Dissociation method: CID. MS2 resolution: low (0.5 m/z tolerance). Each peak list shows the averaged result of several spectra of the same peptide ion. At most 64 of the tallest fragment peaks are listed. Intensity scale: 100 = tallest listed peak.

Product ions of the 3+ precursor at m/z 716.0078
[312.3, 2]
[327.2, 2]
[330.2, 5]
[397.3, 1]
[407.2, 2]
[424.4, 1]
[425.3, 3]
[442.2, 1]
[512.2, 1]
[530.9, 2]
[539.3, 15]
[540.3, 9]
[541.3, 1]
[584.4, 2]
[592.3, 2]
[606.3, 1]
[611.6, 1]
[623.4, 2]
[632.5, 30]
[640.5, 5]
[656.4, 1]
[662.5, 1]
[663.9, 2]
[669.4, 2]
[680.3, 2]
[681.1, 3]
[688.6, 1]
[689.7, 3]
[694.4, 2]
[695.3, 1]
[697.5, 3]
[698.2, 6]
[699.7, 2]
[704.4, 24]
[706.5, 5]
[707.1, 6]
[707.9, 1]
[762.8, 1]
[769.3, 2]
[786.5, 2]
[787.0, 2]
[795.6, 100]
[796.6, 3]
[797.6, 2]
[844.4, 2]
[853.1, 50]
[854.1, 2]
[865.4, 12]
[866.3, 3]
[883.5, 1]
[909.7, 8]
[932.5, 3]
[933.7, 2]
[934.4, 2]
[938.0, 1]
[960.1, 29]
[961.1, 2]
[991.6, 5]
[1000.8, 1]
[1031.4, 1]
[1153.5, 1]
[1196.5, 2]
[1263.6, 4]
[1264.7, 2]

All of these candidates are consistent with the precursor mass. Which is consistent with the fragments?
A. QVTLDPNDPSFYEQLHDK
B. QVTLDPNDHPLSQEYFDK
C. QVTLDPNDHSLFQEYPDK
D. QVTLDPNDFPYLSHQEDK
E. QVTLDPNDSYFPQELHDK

QVTLDPNDPSFYEQLHDK, listed as A. Matches among the b and y ions: 15 for A, 10 for B, 10 for C, 11 for D and 13 for E.

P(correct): 99%
Fragment assignments: 425.3 = b4-NH3, 539.3 = b5-H2O, 632.5 = y10++, 786.5 = y13-H2O++, 795.6 = y13++, 853.1 = y14++, 865.4 = b8-H2O or b15-H2O++, 909.7 = y15++, 932.5 = y7, 960.1 = y16++, 991.6 = b17-H2O++, 1263.6 = y10, 1264.7 = y10 isotope